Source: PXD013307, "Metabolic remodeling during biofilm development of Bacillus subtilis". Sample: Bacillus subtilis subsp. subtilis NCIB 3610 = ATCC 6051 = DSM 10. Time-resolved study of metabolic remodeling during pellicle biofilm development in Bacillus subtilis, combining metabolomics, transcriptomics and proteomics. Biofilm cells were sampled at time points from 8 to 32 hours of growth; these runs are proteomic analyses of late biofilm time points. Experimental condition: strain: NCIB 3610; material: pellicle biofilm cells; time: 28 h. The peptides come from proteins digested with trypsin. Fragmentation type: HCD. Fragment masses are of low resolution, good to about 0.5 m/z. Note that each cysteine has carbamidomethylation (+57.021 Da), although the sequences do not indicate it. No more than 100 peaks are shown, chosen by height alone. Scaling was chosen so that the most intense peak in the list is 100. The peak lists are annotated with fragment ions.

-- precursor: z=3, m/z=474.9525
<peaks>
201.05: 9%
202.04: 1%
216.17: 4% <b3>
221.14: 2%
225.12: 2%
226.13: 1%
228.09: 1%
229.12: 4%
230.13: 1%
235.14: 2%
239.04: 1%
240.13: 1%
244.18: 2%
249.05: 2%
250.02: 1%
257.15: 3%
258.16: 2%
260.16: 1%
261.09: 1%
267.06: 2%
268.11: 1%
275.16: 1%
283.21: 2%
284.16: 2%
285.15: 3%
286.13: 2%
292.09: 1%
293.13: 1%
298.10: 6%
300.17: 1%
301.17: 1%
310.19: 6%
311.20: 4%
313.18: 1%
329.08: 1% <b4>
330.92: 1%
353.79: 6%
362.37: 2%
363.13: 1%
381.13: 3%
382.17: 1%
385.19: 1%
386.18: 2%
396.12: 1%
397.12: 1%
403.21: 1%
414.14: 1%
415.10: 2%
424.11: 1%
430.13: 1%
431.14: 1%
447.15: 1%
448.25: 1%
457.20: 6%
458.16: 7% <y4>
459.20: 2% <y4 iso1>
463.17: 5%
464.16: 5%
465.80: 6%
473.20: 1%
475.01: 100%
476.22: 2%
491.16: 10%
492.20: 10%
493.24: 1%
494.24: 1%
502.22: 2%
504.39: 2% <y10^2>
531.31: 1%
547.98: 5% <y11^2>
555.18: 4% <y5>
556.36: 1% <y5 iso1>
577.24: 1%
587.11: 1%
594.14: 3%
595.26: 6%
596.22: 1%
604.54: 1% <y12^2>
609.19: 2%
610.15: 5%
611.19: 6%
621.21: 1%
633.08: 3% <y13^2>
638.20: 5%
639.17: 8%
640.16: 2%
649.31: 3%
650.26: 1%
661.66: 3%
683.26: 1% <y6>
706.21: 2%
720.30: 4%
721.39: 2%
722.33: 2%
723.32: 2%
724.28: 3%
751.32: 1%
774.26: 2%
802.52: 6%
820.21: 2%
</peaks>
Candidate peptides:
- TGGLSGPAVKPVAIR | 0.90
Modified residues: none | Chemical formula: C63H111N19O18 | Calculated mass: 1421.8354 Da | Mass error: +0.2 ppm | Share of listed intensity explained: 9% | Bonds covered: 7 of 14 | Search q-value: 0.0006 | Protein: Dihydroorotate dehydrogenase B (NAD(+)), catalytic subunit (pyrD, P25996) | Taxon: Bacillus subtilis